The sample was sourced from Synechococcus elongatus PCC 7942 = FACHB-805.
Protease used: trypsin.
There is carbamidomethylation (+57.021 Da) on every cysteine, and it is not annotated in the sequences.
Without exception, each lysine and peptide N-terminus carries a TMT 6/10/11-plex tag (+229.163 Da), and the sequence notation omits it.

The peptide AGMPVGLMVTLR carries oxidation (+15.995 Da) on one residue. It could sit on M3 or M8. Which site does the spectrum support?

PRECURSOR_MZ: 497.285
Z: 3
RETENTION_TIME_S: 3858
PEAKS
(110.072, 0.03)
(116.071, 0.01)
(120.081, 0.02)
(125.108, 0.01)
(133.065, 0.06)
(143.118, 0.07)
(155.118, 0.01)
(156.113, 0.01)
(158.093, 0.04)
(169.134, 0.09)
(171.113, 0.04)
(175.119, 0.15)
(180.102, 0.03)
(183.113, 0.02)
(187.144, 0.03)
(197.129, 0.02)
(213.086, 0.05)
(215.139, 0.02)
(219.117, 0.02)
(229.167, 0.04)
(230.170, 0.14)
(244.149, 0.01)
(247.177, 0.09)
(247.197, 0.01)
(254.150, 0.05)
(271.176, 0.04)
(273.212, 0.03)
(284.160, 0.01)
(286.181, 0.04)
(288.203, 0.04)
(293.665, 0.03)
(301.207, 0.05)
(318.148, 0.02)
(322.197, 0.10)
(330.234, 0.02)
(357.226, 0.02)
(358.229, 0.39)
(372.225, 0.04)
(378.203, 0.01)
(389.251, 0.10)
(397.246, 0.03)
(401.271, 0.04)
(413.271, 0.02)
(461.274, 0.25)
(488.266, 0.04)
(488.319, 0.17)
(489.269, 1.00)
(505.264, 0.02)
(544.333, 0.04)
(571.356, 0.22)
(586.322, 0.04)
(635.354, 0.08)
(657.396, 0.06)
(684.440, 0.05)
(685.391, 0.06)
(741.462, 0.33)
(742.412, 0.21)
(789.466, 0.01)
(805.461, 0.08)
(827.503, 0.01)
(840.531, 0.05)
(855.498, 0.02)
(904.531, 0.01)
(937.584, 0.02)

The modification is assigned to M8: AGMPVGLM[Oxidation]VTLR. Evidence: b3 at 489.269, y5 at 635.354 and b6 at 742.412. Fits M8. Does not fit M3.

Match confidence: 99%
Identified fragments:
| m/z | ion |
|---|---|
| 489.269 | b3 |
| 358.229 | b2 |
| 741.462 | y7-CH4SO |
| 461.274 | a3 |
| 571.356 | y5-CH4SO |
| 742.412 | b6 |
| 488.319 | y4 |
| 175.119 | y1 |
| 230.170 | whole tag |
| 389.251 | y3 |
| 169.134 | int(PV-CO) |
| 635.354 | y5 |
| 805.461 | y7 |
| 143.118 | int(GL-CO) |
| 657.396 | a5 |
| 685.391 | b5 |
| 301.207 | b1 |
| 254.150 | int(PVG) |
| 684.440 | y6-CH4SO |
| 840.531 | y8-CH4SO |
| 271.176 | y2-NH3 |
| 586.322 | b4 |
| 372.225 | y3-NH3 |
| 158.093 | y1-NH3 |
| 171.113 | int(GL) |
| 288.203 | y2 |
| 187.144 | int(TL-CO) |
| 273.212 | a1 |
| 330.234 | a2 |
| 855.498 | b7 |
| 215.139 | int(TL) |
| 197.129 | int(PV) |
| 318.148 | int(GLM[Oxidation]) |
| 937.584 | y9-CH4SO |
| 827.503 | a7 |
| 904.531 | y8 |